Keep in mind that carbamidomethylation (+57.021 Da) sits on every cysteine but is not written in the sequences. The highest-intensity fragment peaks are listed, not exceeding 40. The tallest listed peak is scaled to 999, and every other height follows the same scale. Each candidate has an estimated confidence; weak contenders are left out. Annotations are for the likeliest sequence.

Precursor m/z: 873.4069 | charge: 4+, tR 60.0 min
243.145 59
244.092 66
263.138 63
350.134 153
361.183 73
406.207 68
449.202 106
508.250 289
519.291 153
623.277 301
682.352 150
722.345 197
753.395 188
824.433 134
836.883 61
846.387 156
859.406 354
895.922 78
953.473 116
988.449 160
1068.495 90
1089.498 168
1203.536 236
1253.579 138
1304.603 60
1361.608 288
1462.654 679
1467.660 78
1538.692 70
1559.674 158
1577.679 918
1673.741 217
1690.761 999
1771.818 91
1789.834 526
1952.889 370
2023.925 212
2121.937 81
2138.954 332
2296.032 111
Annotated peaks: y15 = 1690.761 | y14 = 1577.679 | y13 = 1462.654 | y16 = 1789.834 | y17 = 1952.889 | y7 = 859.406 | y19 = 2138.954 | y5 = 623.277 | y4 = 508.250 | y12 = 1361.608 | y10 = 1203.536 | y15-NH3 = 1673.741 | y18 = 2023.925 | y6 = 722.345 | b6 = 753.395 | y9 = 1089.498 | y8 = 988.449 | y14-H2O = 1559.674 | b4 = 519.291 | int DAY = 350.134 | b5 = 682.352 | b12 = 1253.579 | b7 = 824.433 | b8 = 953.473 | int VDAY = 449.202 | y16-H2O = 1771.818 | y19-NH3 = 2121.937 | b14 = 1467.660 | y3 = 361.183 | b3 = 406.207 | int EGG = 244.092 | int YV = 263.138 | y15-H2O++ = 836.883 | b2 = 243.145
Ranking: {"NKYLYAAEGGEGVDAYVIDTGTNTEHVDFEGR": "99%"}
Modifications: none; Elemental formula: C152H224N40O55; Monoisotopic mass: 3489.5961 Da; Error: +0.7 ppm; Intensity explained: 94%; Bond coverage: 24 of 31; Protein's organism: Sordaria macrospora; Peptide ends: one end was not made by the enzyme; Order not shown by the fragments: N1-K2, G9-G12, G21-T22, E30-R32

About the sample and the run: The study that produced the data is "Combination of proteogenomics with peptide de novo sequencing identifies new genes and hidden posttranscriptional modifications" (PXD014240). The sample was obtained from Sordaria macrospora. Sample details: strain: R19027 (wild type); genotype: wild type; genome: PRJNA391581; material: mycelium; time: 7 days; medium: BMM liquid medium; method: trypsin digestion, pH 8. Protease used: trypsin.